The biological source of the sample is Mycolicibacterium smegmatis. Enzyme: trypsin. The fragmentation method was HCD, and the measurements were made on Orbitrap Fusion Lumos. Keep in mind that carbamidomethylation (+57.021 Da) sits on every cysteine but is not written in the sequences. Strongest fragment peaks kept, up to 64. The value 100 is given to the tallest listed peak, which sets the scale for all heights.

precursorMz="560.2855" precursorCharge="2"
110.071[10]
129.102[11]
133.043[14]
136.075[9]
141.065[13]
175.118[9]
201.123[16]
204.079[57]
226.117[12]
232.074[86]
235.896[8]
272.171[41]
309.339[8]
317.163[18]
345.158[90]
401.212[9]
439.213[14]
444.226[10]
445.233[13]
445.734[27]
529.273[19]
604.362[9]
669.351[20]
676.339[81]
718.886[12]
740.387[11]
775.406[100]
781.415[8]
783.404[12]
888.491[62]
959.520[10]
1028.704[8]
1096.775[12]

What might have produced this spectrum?
CAIVFQEPR (almost certain, 99%)

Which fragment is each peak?
a1 133.04
y1 175.12
a2 204.08
b2 232.07
y2 272.17
a3 317.16
b3 345.16
y3 401.21
b4 444.23
y4 529.27
y5 676.34
y6 775.41
y7 888.49
y8 959.52